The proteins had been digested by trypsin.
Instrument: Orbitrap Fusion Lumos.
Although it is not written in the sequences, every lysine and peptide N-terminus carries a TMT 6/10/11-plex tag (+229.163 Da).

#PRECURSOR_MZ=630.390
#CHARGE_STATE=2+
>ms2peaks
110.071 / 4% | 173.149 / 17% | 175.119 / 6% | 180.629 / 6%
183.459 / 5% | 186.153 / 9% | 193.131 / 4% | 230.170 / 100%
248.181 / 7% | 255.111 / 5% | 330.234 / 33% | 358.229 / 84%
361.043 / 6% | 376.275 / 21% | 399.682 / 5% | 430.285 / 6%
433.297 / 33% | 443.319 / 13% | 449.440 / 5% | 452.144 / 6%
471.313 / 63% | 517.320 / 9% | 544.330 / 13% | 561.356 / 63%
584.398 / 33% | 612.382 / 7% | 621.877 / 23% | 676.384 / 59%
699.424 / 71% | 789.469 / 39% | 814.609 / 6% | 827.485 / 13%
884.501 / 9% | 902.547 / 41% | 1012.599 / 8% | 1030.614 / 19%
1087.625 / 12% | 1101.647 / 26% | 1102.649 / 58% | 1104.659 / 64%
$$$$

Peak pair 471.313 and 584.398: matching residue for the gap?
Peak-to-peak difference 113.085; matches leucine or isoleucine (L/I), residue mass 113.084.

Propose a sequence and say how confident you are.
QLIDQGK (confident)

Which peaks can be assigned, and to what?
- 376.28: y1 +K
- 433.30: y2 +G
- 561.36: y3 +Q
- 676.38: y4 +D
- 789.47: y5 +I
- 902.55: y6 +L
- 358.23: b1 +Q
- 471.31: b2 +L
- 584.40: b3 +I
- 699.42: b4 +D
- 827.49: b5 +Q
- 884.50: b6 +G
- 544.33: y3-17
- 330.23: a1
- 443.32: a2
- 621.88: p-17^2
- 230.17: cleaved tag

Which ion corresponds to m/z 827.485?
The signal at m/z 827.485 corresponds to b5, namely the first 5 residues (QLIDQ), charge 1+.

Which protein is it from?
Phosphopentomutase (PGM2, A0A8C0PRW0), residues 414 to 420.

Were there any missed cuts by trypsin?
No missed sites.